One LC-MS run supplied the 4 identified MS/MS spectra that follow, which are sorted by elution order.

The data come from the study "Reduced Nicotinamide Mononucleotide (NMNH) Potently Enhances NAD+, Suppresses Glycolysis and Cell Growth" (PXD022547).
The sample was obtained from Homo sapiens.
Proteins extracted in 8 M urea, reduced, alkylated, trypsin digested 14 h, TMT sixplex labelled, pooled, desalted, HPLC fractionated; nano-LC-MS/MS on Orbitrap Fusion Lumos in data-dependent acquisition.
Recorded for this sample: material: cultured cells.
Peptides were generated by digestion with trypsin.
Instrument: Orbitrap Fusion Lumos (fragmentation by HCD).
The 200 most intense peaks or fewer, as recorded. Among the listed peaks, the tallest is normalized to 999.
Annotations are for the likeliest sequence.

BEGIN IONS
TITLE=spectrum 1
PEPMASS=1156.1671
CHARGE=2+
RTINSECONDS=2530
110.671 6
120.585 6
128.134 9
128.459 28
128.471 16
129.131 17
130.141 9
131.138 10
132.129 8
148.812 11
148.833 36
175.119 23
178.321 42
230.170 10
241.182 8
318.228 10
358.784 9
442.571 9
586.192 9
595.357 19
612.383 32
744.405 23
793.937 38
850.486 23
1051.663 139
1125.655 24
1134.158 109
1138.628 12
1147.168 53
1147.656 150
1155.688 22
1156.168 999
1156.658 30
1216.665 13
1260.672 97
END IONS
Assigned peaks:
128.134	reporter
129.131	reporter
130.141	reporter
131.138	reporter
175.119	y1
230.170	cleaved tag
595.357	y5-NH3
612.383	y5
744.405	b12++
793.937	b13++
850.486	b14++
1051.663	y10
1147.168	precursor-H2O++
1147.656	precursor-NH3++
1156.168	precursor++
1260.672	b9
Call: TTRK[TMT6plex]EQTADGVAVIPVLQR
Assignment confidence: 90%
Other contenders: n/a
Elemental formula: C97[13C]4H176N29[15N]O31
Intensity explained: 80%
Bond coverage: 5 of 18
Protein: ADP-sugar pyrophosphatase (NUDT5, Q9UKK9)
Order taken from the database: T1-D9, G10-A12, P15-Q18

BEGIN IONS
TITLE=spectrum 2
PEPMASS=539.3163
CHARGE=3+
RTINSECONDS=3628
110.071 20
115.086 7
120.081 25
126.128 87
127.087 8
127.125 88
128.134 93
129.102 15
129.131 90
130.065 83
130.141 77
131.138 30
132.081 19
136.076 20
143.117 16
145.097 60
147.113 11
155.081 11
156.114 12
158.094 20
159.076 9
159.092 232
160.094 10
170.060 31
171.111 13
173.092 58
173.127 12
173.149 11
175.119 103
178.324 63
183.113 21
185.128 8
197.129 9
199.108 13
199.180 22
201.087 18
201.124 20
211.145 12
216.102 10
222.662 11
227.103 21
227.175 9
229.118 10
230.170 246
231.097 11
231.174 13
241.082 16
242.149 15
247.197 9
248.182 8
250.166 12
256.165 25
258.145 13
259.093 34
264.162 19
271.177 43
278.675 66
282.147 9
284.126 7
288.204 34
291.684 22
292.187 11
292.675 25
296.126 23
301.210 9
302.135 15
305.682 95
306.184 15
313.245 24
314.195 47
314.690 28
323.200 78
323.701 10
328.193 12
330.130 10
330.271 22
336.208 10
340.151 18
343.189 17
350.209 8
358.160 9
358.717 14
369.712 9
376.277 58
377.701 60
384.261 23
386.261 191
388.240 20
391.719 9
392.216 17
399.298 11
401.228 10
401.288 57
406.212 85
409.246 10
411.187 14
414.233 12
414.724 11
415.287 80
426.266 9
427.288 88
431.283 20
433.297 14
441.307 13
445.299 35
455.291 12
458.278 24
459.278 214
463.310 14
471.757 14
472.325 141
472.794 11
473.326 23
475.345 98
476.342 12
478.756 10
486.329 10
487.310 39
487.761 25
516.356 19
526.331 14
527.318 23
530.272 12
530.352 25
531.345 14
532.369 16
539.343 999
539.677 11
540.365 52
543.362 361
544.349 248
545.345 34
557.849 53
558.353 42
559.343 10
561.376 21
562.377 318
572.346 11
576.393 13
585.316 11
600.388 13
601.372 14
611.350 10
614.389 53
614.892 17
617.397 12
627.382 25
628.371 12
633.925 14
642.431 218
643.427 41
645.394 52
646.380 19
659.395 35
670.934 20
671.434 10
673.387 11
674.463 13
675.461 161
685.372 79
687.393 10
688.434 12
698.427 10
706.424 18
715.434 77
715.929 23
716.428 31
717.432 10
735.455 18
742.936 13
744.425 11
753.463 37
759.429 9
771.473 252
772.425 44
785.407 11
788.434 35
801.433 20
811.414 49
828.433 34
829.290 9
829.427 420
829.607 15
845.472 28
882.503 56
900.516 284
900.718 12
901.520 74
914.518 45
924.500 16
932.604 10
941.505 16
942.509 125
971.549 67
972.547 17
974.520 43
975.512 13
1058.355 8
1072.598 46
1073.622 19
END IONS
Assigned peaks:
126.128	reporter
127.125	reporter
128.134	reporter
129.131	reporter
130.141	reporter
131.138	reporter
143.117	int VA-CO
145.097	int TA-CO
155.081	int TA-H2O
158.094	y1-NH3
159.092	imm. W
160.094	imm. W iso1
171.111	int VA
173.092	int TA
175.119	y1
185.128	int AL
199.180	int LI-CO
201.087	int AE
201.124	int EV-CO
227.175	int LI
229.118	int EV
230.170	cleaved tag
231.097	int EE-CO
231.174	cleaved tag iso1
241.082	int EE-H2O
242.149	int VAA
256.165	int AAL
259.093	int EE
264.162	b2-NH3++
271.177	y2-NH3
284.126	int TAE-H2O
288.204	y2
302.135	int TAE
314.195	b3-H2O++
314.690	b3-NH3++
323.200	b3++
323.701	b3++ iso1
330.130	int AEE
340.151	int EEV-H2O
350.209	b4-NH3++
358.160	int EEV
358.717	b4++
384.261	y3-NH3
401.288	y3
414.233	b5-H2O++
414.724	b5-NH3++
472.325	y4
473.326	y4 iso1
478.756	b6-H2O++
487.761	b6++
526.331	b2-H2O
527.318	b2-NH3
530.352	int K[TMT6plex]TA
543.362	y5
544.349	b2
617.397	a3
627.382	b3-H2O
628.371	b3-NH3
642.431	y6
645.394	b3
659.395	int K[TMT6plex]TAE
688.434	a4
698.427	b4-H2O
706.424	y11-H2O++
715.434	y11++
715.929	y11++ iso1
716.428	b4
717.432	b4 iso1
753.463	y7-H2O
771.473	y7
845.472	b5
882.503	y8-H2O
900.516	y8
901.520	y8 iso1
971.549	y9
972.547	y9 iso1
974.520	b6
1072.598	y10
Call: WK[TMT6plex]TAEEVAALIR
Assignment confidence: 99%
Other contenders: n/a
Elemental formula: C71[13C]4H123N18[15N]O20
Intensity explained: 45%
Bond coverage: 11 of 11
Protein: Pre-mRNA-processing-splicing factor 8 (PRPF8, Q6P2Q9)
Order taken from the database: none

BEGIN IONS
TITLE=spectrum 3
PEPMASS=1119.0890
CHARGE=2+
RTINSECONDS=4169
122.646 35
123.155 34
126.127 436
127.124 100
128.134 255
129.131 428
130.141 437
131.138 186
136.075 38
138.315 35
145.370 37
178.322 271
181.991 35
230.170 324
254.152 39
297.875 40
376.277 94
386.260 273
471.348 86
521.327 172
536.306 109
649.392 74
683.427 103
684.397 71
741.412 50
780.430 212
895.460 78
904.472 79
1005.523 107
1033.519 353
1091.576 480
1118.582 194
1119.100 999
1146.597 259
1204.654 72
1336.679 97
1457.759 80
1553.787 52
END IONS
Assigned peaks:
126.127	reporter
127.124	reporter
128.134	reporter
129.131	reporter
130.141	reporter
131.138	reporter
136.075	imm. Y
230.170	cleaved tag
376.277	y1
521.327	b2
536.306	y2
649.392	y3
684.397	b3
741.412	b4
780.430	y4
895.460	y5
904.472	b5
1005.523	a6
1033.519	b6
1091.576	y7
1146.597	b7
1204.654	y8
1457.759	b10
1553.787	y11
Call: YK[TMT6plex]YGYEIPVDMLC[Carbamidomethyl]K[TMT6plex]
Assignment confidence: 99%
Other contenders: n/a
Elemental formula: C98[13C]8H163N19[15N]2O27S2
Intensity explained: 67%
Bond coverage: 11 of 13
Protein: Proteasome subunit alpha type-6 (PSMA6, P60900)
Order taken from the database: Y1-K2, P8-V9

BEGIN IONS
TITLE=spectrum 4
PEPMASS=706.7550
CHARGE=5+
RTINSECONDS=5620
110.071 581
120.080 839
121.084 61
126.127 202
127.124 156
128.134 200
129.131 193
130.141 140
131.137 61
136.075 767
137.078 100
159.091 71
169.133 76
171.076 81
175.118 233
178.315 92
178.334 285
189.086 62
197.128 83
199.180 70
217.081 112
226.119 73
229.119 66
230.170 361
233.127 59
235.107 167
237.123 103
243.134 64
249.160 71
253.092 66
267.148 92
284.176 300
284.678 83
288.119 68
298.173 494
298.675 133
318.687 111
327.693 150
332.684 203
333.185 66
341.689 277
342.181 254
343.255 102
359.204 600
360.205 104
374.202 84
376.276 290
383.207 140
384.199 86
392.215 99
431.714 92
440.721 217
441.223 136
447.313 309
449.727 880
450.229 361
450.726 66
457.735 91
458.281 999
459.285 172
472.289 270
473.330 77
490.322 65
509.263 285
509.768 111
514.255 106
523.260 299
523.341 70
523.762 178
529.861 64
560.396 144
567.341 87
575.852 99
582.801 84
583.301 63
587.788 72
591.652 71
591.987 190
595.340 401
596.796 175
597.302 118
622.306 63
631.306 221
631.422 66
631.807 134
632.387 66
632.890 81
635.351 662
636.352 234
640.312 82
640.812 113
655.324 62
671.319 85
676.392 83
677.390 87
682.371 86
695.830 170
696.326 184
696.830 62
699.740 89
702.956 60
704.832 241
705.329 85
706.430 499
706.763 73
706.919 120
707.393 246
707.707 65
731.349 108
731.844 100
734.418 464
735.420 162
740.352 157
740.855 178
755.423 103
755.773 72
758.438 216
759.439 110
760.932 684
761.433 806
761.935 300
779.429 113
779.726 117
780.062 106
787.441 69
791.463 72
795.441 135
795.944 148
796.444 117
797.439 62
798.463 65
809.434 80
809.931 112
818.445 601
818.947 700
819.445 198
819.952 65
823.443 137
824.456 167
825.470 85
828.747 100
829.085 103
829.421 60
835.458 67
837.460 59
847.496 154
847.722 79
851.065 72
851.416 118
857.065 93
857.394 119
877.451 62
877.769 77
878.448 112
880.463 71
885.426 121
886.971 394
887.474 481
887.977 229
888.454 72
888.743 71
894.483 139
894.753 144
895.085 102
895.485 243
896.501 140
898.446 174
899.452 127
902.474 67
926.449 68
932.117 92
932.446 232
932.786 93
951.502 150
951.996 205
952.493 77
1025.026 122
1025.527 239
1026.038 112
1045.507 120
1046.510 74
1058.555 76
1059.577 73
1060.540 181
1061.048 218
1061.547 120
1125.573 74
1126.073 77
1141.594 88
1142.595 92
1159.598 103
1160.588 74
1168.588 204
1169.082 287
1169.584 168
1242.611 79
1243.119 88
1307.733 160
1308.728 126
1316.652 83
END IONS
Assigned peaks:
110.071	imm. H
120.080	imm. F
121.084	imm. F iso1
126.127	reporter
127.124	reporter
128.134	reporter
129.131	reporter
130.141	reporter
131.137	reporter
136.075	imm. Y
137.078	imm. Y iso1
171.076	int ST-H2O
175.118	y1
189.086	int ST
217.081	int TD
230.170	cleaved tag
235.107	int FS
253.092	int DH
288.119	int SEA
298.173	b3++
298.675	b3++ iso1
332.684	b4-H2O++
333.185	b4-H2O++ iso1
341.689	b4++
342.181	y3-NH3
343.255	b1
359.204	y3
360.205	y3 iso1
383.207	b5-H2O++
392.215	b5++
440.721	b6-H2O++
441.223	b6-H2O++ iso1
449.727	b6++
450.229	b6++ iso1
458.281	b2
459.285	b2 iso1
472.289	y4
514.255	b7-H2O++
523.260	b7++
523.762	b7++ iso1
567.341	a3
587.788	b8-H2O++
591.652	y15+++
591.987	y15+++ iso1
595.340	b3
596.796	b8++
597.302	b8++ iso1
631.306	b9-H2O++
631.807	b9-H2O++ iso1
635.351	y5
636.352	y5 iso1
640.312	b9++
640.812	b9++ iso1
682.371	b4
695.830	b10-H2O++
696.326	b10-H2O++ iso1
696.830	b10-H2O++ iso2
702.956	precursor-NH3^5
704.832	b10++
705.329	b10++ iso1
731.349	b11-H2O++
734.418	y6
735.420	y6 iso1
740.352	b11++
740.855	b11++ iso1
760.932	y13++
761.433	y13++ iso1
761.935	y13++ iso2
809.434	y14-H2O++
809.931	y14-NH3++
818.445	y14++
818.947	y14++ iso1
819.445	y14++ iso2
819.952	y14++ iso3
847.496	y7
886.971	y15++
887.474	y15++ iso1
887.977	y15++ iso2
898.446	b6
899.452	b6 iso1
932.117	b22+++
932.446	b22+++ iso1
932.786	b22+++ iso2
951.502	y16++
951.996	y16++ iso1
952.493	y16++ iso2
1025.026	y17++
1025.527	y17++ iso1
1026.038	y17++ iso2
1045.507	b7
1046.510	b7 iso1
1060.540	y18++
1061.048	y18++ iso1
1061.547	y18++ iso2
1168.588	y20++
1169.082	y20++ iso1
1169.584	y20++ iso2
1307.733	y11
1308.728	y11 iso1
Call: [TMT6plex]-LDHSTDFFSEAFEHN[Deamidated]GRPYSLLVYIPSR via the M+2 peak
Assignment confidence: 90%
Other contenders: n/a
Elemental formula: C159[13C]4H236N39[15N]O48
Intensity explained: 68%
Bond coverage: 22 of 27
Protein: 1,4-alpha-glucan-branching enzyme (GBE1, Q04446)
Order taken from the database: G16-R17, P18-L21, P26-S27